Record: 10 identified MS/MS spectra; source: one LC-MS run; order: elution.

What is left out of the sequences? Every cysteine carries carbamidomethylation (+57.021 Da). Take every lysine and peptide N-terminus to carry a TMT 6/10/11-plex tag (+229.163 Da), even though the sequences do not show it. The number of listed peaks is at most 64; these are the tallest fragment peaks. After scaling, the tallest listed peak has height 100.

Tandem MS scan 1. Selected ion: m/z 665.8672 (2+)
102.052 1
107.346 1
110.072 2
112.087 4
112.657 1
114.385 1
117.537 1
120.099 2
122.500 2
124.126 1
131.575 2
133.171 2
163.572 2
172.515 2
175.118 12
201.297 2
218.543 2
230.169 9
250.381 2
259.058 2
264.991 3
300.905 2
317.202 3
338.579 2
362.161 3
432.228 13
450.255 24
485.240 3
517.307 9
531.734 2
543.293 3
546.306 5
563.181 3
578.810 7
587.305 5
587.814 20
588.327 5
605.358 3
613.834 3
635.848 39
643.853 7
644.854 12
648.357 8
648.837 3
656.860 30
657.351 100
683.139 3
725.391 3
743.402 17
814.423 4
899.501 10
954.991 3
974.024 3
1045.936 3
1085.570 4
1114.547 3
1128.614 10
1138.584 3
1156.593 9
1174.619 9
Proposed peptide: SDRPELTGAR
ID confidence: high, 99%
Also possible: none
PTMs: only the fixed ones
Calculated mass: 1329.7204 Da
Measured neutral mass: 1329.720 Da
Interpreted peaks: Imm-R-17 (112.087) | y1 (175.118) | tag ion (230.169) | b1 (317.202) | b2 (432.228) | y8(2+) (450.255) | y5 (517.307) | b8(2+) (543.293) | b9(2+) (578.810) | b3 (588.327) | p-18(2+) (656.860) | p-17(2+) (657.351) | y7-18 (725.391) | y7 (743.402) | b5 (814.423) | y8 (899.501) | b8 (1085.570)

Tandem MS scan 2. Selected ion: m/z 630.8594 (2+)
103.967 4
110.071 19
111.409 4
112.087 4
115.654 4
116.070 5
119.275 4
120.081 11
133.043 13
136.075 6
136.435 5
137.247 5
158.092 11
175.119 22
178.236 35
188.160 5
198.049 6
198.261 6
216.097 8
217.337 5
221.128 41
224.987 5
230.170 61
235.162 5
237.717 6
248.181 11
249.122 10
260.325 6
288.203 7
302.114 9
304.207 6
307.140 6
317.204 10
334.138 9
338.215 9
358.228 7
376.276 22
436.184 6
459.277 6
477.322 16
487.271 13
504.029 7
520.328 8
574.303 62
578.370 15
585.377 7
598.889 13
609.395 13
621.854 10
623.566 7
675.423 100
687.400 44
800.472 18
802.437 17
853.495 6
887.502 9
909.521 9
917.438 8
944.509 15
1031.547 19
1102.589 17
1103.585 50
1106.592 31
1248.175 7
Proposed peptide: SAADIISQAR
ID confidence: high, 99%
Also possible: none
PTMs: only the fixed ones
Calculated mass: 1259.7037 Da
Measured neutral mass: 1259.704 Da
Interpreted peaks: Imm-R-17 (112.087) | y1-17 (158.092) | y1 (175.119) | tag ion (230.170) | b1 (317.204) | b3 (459.277) | b4 (574.303) | p-18(2+) (621.854) | b6 (800.472) | y7 (802.437) | b7 (887.502) | y9 (944.509)

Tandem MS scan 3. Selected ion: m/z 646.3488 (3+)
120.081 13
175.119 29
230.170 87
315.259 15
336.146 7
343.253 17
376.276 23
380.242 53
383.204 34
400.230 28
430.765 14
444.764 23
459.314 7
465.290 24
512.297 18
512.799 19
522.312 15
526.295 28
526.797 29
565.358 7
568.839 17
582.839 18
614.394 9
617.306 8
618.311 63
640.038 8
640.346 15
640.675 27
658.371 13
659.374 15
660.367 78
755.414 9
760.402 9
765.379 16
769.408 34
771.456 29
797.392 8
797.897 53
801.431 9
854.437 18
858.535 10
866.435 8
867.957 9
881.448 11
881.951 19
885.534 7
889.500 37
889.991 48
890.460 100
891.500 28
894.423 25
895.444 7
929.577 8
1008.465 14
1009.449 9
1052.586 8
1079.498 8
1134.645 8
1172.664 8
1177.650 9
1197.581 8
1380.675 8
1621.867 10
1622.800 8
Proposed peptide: ICDFENATKPQR
ID confidence: high, 99%
Also possible: none
PTMs: only the fixed ones
Calculated mass: 1936.0242 Da
Measured neutral mass: 1936.025 Da
Interpreted peaks: Imm-F (120.081) | y1 (175.119) | tag ion (230.170) | a1 (315.259) | b1 (343.253) | y3-17 (383.204) | y3 (400.230) | TK internal (459.314) | y6(2+) (465.290) | y7(2+) (522.312) | b3 (618.311) | p-18(3+) (640.346) | p-17(3+) (640.675) | y9(2+) (660.367) | b9-18(2+) (760.402) | b4 (765.379) | b9(2+) (769.408) | y11(2+) (797.897) | y5 (858.535) | b5 (894.423) | y6 (929.577) | b6 (1008.465) | b7 (1079.498) | y8 (1172.664)

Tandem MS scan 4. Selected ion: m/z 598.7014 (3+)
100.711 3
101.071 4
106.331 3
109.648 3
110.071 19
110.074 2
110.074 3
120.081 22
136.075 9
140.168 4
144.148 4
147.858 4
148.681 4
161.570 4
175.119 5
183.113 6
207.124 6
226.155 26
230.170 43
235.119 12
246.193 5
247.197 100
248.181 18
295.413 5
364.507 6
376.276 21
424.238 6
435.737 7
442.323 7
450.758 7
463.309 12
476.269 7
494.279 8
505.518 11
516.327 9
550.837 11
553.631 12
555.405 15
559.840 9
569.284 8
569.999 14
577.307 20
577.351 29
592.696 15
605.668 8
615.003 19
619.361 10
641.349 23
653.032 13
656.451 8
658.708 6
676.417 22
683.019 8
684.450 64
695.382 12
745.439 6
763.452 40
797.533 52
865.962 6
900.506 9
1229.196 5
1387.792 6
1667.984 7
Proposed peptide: IVLELPHSVNSK
ID confidence: high, 99%
Also possible: none
PTMs: only the fixed ones
Calculated mass: 1793.0817 Da
Measured neutral mass: 1793.082 Da
Interpreted peaks: Imm-H (110.071) | PH-28 internal (207.124) | tag ion (230.170) | PH internal (235.119) | y1 (376.276) | b2 (442.323) | y6(2+) (450.758) | y2 (463.309) | b7(2+) (516.327) | b8-18(2+) (550.837) | b3 (555.405) | b8(2+) (559.840) | y3 (577.351) | p-18(3+) (592.696) | a4 (656.451) | y4 (676.417) | b4 (684.450) | y5-18 (745.439) | y5 (763.452) | b5 (797.533) | y6 (900.506)

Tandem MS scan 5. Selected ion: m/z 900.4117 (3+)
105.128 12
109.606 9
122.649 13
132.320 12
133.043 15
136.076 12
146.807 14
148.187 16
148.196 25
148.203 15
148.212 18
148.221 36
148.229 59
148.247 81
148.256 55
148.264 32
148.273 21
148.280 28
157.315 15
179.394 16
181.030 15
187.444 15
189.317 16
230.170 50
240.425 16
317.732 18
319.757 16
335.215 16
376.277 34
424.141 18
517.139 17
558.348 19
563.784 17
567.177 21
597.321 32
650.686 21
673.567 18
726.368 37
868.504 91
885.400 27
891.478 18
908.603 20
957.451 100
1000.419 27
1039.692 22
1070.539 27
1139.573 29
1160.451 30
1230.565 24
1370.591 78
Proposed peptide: GFYESSGICVPLCDQECVHGR
ID confidence: fairly high, 90%
Also possible: none
PTMs: only the fixed ones
Calculated mass: 2698.2141 Da
Measured neutral mass: 2698.213 Da
Interpreted peaks: Imm-C(cam) (133.043) | Imm-Y (136.076) | tag ion (230.170) | b3 (597.321) | b4 (726.368) | y7 (885.400) | b7 (957.451) | y8 (1000.419) | b8 (1070.539) | y9 (1160.451) | b9 (1230.565) | y11 (1370.591)

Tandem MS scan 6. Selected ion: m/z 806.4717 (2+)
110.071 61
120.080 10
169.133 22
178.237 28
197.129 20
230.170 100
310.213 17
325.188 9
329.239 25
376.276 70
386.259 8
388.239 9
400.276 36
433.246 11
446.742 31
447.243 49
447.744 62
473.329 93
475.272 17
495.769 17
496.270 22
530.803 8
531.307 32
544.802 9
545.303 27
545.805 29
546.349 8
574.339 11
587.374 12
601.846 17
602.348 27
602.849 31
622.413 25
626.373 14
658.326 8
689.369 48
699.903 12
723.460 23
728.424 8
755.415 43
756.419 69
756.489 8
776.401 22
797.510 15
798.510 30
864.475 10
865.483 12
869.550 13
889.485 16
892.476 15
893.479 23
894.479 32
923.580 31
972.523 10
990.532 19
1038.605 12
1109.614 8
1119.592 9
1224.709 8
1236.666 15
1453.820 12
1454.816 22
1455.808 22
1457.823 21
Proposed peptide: SASVDSLTFVK
ID confidence: high, 99%
Also possible: none
PTMs: only the fixed ones
Calculated mass: 1610.9285 Da
Measured neutral mass: 1610.929 Da
Interpreted peaks: Imm-F (120.080) | tag ion (230.170) | y1 (376.276) | b2 (388.239) | b3 (475.272) | a4 (546.349) | b4 (574.339) | y3 (622.413) | b5 (689.369) | y4 (723.460) | b6 (776.401) | b7 (889.485) | y6 (923.580) | b8-18 (972.523) | b8 (990.532) | y7 (1038.605) | b9-18 (1119.592) | y9 (1224.709) | b10 (1236.666)

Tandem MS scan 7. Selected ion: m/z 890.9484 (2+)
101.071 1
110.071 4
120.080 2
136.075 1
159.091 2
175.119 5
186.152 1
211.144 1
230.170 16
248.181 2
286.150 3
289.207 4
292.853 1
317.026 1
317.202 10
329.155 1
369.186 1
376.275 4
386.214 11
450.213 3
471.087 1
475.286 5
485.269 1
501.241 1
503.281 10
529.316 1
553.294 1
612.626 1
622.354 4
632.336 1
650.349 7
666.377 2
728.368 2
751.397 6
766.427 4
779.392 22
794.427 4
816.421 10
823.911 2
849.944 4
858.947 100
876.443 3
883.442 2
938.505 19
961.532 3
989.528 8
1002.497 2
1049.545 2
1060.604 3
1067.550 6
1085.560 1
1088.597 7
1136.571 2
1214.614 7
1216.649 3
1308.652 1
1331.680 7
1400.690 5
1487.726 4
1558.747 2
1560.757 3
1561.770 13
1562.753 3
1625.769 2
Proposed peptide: SWFEPLVQDM(ox)QR
ID confidence: high, 99%
Also possible: none
PTMs: oxidation on M10
Calculated mass: 1779.8817 Da
Measured neutral mass: 1779.882 Da
Interpreted peaks: Imm-Q (101.071) | Imm-F (120.080) | Imm-W (159.091) | y1 (175.119) | tag ion (230.170) | y2-17 (286.150) | a1 (289.207) | b1 (317.202) | y3-64 (386.214) | y3 (450.213) | a2 (475.286) | b2-18 (485.269) | y4-64 (501.241) | b2 (503.281) | PLVQD internal (553.294) | a3 (622.354) | b3-18 (632.336) | b3 (650.349) | y6-64 (728.368) | a4 (751.397) | b4 (779.392) | p-64(2+) (858.947) | b5 (876.443) | y8-64 (938.505) | a6 (961.532) | b6 (989.528) | y8 (1002.497) | a7 (1060.604) | y9-64 (1067.550) | b7 (1088.597) | y10-64 (1214.614) | b8 (1216.649) | b9 (1331.680) | y11-64 (1400.690)

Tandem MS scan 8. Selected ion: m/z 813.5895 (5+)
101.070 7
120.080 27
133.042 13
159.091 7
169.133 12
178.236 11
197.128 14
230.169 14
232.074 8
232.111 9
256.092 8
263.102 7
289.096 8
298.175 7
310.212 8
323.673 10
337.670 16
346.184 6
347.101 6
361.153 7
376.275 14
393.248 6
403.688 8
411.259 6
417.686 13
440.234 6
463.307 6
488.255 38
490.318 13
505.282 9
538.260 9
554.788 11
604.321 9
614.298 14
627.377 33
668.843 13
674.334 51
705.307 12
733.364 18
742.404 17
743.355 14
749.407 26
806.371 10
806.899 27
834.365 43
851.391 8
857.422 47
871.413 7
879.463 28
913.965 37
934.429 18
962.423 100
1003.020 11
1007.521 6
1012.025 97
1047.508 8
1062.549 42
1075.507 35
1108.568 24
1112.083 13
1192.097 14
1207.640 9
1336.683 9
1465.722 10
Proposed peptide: EEWCQIFDGTDACVTPVLTFEEVTQHDHNK
ID confidence: high, 99%
Also possible: none
PTMs: only the fixed ones
Calculated mass: 4062.9134 Da
Measured neutral mass: 4062.911 Da
Interpreted peaks: Imm-Q (101.070) | Imm-F (120.080) | Imm-C(cam) (133.042) | Imm-W (159.091) | PV-28 internal (169.133) | PV internal (197.128) | tag ion (230.169) | AC internal (232.074) | FD internal (263.102) | CQ internal (289.096) | VTP internal (298.175) | PVL internal (310.212) | DAC internal (347.101) | CVT internal (361.153) | y1 (376.275) | TPVL internal (411.259) | y5(2+) (440.234) | b2 (488.255) | y2 (490.318) | y7(2+) (554.788) | y8(2+) (604.321) | y3 (627.377) | y9(2+) (668.843) | b3 (674.334) | y10(2+) (733.364) | y4 (742.404) | a4 (806.371) | y11(2+) (806.899) | b4 (834.365) | y12(2+) (857.422) | y5 (879.463) | y13(2+) (913.965) | a5 (934.429) | b5 (962.423) | y15-18(2+) (1003.020) | y6 (1007.521) | y15(2+) (1012.025) | a6 (1047.508) | y16(2+) (1062.549) | b6 (1075.507) | y7 (1108.568) | y17(2+) (1112.083) | y18(2+) (1192.097) | y8 (1207.640) | y9 (1336.683) | y10 (1465.722)

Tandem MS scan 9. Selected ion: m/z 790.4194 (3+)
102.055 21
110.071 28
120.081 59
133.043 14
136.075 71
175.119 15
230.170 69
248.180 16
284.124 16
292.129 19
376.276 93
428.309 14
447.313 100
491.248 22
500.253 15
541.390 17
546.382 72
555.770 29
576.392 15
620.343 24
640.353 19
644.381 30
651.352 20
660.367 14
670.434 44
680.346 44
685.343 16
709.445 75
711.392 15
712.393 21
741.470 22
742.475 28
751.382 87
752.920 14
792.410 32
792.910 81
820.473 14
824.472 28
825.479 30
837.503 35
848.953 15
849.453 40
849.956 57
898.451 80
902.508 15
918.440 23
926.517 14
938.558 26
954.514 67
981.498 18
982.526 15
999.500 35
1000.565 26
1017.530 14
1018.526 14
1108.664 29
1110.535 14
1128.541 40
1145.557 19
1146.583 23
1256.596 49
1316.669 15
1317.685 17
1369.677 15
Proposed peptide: FSSEAFTEQLYQYVAK
ID confidence: high, 99%
Also possible: none
PTMs: only the fixed ones
Calculated mass: 2368.2357 Da
Measured neutral mass: 2368.236 Da
Interpreted peaks: Imm-E (102.055) | Imm-F (120.081) | Imm-Y (136.075) | tag ion (230.170) | YQ internal (292.129) | y1 (376.276) | y2 (447.313) | y3 (546.382) | b4 (680.346) | y4 (709.445) | b5 (751.382) | y5-17 (820.473) | y5 (837.503) | b6 (898.451) | b7 (999.500) | y6 (1000.565) | b8-18 (1110.535) | b8 (1128.541) | b9 (1256.596) | b10 (1369.677)
Apparently also in the isolation window: VVIEACDELGIILAHTNLR, 3+, precursor 789.11. Ions: y1 (175.119) | b2 (428.309) | b3 (541.390) | y5 (640.353) | b4 (670.434) | y6 (711.392) | b5 (741.470) | y7 (824.472)

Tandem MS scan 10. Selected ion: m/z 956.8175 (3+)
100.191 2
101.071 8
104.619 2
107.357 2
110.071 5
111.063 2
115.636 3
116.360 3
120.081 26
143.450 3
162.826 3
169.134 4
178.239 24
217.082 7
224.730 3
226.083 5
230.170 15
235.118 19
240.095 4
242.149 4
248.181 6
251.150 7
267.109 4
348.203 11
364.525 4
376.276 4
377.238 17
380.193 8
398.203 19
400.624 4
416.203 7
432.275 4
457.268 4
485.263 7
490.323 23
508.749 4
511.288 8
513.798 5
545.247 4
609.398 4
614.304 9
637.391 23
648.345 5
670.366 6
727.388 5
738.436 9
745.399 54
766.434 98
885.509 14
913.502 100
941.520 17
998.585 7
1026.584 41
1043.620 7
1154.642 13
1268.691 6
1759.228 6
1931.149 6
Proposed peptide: FIFEFIQNADTDQEPVPHLHEL
ID confidence: high, 99%
Also possible: none
PTMs: only the fixed ones
Calculated mass: 2867.4333 Da
Measured neutral mass: 2867.431 Da
Interpreted peaks: Imm-Q (101.071) | Imm-H (110.071) | Imm-F (120.081) | DT internal (217.082) | tag ion (230.170) | PH internal (235.118) | IQ internal (242.149) | HL internal (251.150) | HE internal (267.109) | PHL internal (348.203) | b1 (377.238) | y3-18 (380.193) | y3 (398.203) | PHLH internal (485.263) | b2 (490.323) | y4 (511.288) | a3 (609.398) | PHLHE internal (614.304) | b3 (637.391) | y5 (648.345) | y6-18 (727.388) | a4 (738.436) | y6 (745.399) | b4 (766.434) | a5 (885.509) | b5 (913.502) | y8 (941.520) | a6 (998.585) | b6 (1026.584) | b7 (1154.642) | b8 (1268.691)

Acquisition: Organism(s): Felis catus. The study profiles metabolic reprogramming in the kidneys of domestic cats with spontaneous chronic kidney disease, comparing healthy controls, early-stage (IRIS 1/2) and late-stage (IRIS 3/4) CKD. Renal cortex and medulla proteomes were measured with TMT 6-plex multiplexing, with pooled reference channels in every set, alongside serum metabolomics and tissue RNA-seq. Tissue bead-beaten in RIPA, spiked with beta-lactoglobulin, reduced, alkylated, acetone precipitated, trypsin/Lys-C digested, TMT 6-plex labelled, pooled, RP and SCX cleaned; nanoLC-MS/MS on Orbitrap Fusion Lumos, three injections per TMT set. Sample details: material: kidney medulla. Proteins were cut into peptides with trypsin. These spectra were measured on Orbitrap Fusion Lumos.